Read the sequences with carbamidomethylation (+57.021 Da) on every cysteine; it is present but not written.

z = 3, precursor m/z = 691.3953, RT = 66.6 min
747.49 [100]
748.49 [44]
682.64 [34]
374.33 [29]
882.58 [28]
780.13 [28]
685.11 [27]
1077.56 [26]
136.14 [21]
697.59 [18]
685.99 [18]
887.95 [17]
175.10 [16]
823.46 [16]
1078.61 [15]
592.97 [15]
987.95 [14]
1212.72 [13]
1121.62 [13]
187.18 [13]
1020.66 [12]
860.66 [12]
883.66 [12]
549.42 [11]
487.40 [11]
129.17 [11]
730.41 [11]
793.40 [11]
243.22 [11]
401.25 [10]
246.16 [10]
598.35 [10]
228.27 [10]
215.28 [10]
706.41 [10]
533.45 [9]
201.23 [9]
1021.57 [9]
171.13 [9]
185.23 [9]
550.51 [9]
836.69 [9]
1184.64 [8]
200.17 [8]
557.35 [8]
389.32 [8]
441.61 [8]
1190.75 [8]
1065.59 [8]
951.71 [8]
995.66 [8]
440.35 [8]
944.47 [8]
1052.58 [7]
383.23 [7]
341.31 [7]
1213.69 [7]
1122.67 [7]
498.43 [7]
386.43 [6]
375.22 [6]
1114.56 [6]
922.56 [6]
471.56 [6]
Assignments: 747.49 (y6); 748.49 (y6 M+1); 374.33 (y6 2+); 882.58 (b9); 1077.56 (y9); 136.14 (imm(Y)); 697.59 (b7); 175.10 (y1); 1078.61 (y9 M+1); 1212.72 (b12); 1020.66 (y8); 860.66 (y7); 883.66 (b9 M+1); 487.40 (y4); 730.41 (y6-NH3); 793.40 (b15 2+); 246.16 (y2); 228.27 (b2); 1021.57 (y8 M+1); 200.17 (a2); 1190.75 (y10); 995.66 (b10); 440.35 (b4); 1052.58 (b11); 1213.69 (b12 M+1); 498.43 (b10 2+)
ID: KVIVTGVGQIGCIPYQLAR
Conf.: 99%
Precursor mass error: +1.4 ppm | Explained intensity: 52% | Bond coverage: 11 of 18 | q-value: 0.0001 | Stretches of unproven order: K1-V2, I3-V4, T5-V7, G8-Q9, P14-Y15, Q16-L17

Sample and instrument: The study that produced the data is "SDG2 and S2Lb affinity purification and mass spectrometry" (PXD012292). The analysed material came from Arabidopsis thaliana. Recorded for this sample: material: seedlings; time: 10 days old. The proteins were cleaved with trypsin. The spectra were recorded on Orbitrap Fusion. Fragment tolerance: 0.5 m/z.